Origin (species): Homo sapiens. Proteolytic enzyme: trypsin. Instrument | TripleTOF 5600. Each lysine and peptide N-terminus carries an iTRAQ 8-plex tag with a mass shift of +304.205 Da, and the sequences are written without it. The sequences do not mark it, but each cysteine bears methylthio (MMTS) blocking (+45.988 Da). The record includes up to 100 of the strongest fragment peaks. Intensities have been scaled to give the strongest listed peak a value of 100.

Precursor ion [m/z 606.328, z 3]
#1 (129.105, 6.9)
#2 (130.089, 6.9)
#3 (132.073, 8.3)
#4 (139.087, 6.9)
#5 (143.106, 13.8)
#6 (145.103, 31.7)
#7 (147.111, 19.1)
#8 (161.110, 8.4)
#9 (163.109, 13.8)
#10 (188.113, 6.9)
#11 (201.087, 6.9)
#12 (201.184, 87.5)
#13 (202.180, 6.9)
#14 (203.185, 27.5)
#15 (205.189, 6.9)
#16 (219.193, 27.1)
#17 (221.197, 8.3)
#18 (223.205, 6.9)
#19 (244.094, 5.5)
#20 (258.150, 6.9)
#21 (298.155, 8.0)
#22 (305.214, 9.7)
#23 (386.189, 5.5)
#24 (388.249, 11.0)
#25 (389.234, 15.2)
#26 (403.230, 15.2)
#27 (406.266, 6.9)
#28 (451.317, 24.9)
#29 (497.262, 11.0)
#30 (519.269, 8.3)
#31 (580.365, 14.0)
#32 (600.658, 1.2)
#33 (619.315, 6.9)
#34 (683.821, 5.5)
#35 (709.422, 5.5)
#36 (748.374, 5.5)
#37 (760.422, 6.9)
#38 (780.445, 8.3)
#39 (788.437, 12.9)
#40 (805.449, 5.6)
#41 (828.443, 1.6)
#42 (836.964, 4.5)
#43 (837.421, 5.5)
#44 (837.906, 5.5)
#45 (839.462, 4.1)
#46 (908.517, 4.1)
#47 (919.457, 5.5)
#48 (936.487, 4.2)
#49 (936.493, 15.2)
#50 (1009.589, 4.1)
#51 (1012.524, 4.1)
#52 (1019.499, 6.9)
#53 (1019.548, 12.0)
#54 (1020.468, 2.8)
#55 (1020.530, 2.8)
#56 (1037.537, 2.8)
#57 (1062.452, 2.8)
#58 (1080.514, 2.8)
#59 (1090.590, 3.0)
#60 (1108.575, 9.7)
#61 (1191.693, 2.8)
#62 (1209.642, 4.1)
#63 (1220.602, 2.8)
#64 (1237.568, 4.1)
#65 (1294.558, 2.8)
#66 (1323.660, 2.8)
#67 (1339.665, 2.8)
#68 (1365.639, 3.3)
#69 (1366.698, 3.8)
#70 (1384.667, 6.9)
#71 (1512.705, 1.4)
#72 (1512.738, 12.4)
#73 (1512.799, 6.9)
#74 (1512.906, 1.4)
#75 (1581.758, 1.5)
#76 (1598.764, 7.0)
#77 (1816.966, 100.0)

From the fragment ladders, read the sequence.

For precursor m/z 606.328 and charge 3+: neutral mass 1815.962 Da.

For the y series, read from the C-terminus and start from water plus a proton (19.018):
y1 451.317: +432.299 = K(+304.21)
y2 580.365: +129.048 = E
y4 780.445: +200.080 = tentatively A + E, order unknown
y6 1012.524: +232.079 = tentatively M + T, order unknown
Interval from the last y ion to the full peptide (MH+): 804.45 = a gap (residues unknown)

The b series goes from the N-terminus, and its starting value is a proton (1.007):
b1 406.266: +405.259 = T with the terminal +304.21
b? 805.449: +399.183 = a gap (residues unknown)
b? 936.487: +131.038 = M
b? 1037.537: +101.050 = T
b? 1108.575: +71.038 = A
Whole peptide (MH+, less water) minus the last b ion: 690.38 = a gap (residues unknown)

Given the precursor mass, the b ion at 1108.575 and the y ion at 580.365 break bonds that are 129.04 apart: E

Partial sequence: T(399.183 Da)MTAEEK.

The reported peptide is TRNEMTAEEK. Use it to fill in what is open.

- RNE: calculated 399.187, observed 399.183
Peptide mass: 1815.961 Da (calculated).

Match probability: 0.99
Assigned peaks:
m/z 1816.966: prec
m/z 451.317: y1
m/z 403.230: b4++
m/z 580.365: y2
m/z 305.214: intact tag
m/z 1108.575: b7
m/z 519.269: b6++
m/z 780.445: y4
m/z 406.266: b1
m/z 619.315: b8++
m/z 805.449: b4
m/z 683.821: b9++
m/z 919.457: b5-NH3
m/z 936.487: b5
m/z 1012.524: y6
m/z 1037.537: b6
m/z 1220.602: b8-NH3
m/z 600.658: prec-NH3+++